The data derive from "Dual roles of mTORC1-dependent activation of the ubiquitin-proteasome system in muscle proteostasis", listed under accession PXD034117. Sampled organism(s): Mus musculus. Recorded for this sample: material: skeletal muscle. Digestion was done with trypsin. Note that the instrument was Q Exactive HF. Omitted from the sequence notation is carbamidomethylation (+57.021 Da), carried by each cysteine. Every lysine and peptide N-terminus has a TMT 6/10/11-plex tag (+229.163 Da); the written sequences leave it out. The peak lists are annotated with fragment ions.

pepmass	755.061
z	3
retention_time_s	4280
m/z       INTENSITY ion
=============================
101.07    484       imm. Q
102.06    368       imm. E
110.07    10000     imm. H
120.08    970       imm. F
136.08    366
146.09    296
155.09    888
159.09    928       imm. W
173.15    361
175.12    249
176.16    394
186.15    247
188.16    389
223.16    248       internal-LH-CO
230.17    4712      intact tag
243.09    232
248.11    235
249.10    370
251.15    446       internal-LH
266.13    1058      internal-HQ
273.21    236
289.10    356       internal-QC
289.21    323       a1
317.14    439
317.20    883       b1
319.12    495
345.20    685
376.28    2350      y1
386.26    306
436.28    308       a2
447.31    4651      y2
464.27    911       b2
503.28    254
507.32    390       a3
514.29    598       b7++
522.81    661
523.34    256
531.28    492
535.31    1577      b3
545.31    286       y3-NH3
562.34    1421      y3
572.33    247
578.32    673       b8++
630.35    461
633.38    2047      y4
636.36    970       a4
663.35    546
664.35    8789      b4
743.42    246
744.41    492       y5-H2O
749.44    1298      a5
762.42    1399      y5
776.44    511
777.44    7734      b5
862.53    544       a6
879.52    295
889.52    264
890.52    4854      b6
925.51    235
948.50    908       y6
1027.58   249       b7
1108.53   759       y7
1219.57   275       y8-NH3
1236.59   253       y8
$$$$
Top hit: SFAELLHQCWEADAK
Probability correct: 0.99
Mods: only the fixed ones; Chemical formula: C96[13C]8H157N23[15N]2O29S; Calculated mass: 2262.1509 Da; Protein: Mitogen-activated protein kinase kinase kinase 20 (Map3k20, Q9ESL4)